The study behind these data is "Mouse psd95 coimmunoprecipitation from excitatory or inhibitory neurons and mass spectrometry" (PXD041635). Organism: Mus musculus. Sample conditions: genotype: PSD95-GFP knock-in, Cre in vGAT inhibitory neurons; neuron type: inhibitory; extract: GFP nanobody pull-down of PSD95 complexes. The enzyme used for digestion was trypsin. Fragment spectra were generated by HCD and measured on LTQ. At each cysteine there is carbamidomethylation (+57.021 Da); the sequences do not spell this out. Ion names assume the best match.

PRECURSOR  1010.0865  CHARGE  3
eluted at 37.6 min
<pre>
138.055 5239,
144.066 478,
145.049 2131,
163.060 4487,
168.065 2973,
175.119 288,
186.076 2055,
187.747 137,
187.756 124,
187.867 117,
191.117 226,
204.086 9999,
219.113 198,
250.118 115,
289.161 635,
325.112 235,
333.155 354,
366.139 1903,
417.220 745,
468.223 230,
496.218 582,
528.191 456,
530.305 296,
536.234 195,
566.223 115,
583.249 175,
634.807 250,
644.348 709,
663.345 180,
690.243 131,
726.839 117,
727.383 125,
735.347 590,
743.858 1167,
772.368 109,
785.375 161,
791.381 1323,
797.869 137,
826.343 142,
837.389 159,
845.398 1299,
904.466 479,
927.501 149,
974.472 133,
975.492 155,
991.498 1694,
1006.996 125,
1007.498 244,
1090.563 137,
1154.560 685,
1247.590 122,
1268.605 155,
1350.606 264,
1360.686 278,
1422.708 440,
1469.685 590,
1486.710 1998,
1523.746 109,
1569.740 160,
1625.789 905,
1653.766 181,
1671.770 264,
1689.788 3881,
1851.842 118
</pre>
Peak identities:
mz,ion
175.12,y(1)
289.16,y(2)
417.22,y(3)
530.31,y(4)
644.35,y(5)
791.38,y(6)
904.47,y(7)
991.50,y(8)
1154.56,y(9)
1268.61,y(10)
634.81,y(10)++
219.11,b(2)
333.16,b(3)
496.22,b(4)
583.25,b(5)
727.38,y(6)-CH4SO
927.50,y(8)-CH4SO
974.47,y(8)-NH3
1090.56,y(9)-CH4SO
566.22,b(5)-NH3
826.34,b(7)-NH3
191.12,a(2)
468.22,a(4)
138.06,HexNAc fragment
144.07,HexNAc fragment
168.07,HexNAc-2H2O
186.08,HexNAc-H2O
204.09,HexNAc
366.14,HexHexNAc
528.19,Hex2HexNAc
743.86,Y0++
845.40,Y1++
1486.71,Y0
1689.79,Y1
Call: FAN[+1540.5285]YSIM[+15.9949]NLQNR via the M+1 peak, very likely
Chemical formula: C122H195N21O65S | Monoisotopic mass: 3026.2320 Da | Share of listed intensity explained: 76% | Bond coverage: 10 of 11 | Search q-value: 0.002 | Protein match: Glutamate receptor ionotropic, NMDA 1 (Grin1, P35438) | Order not shown by the fragments: F1-A2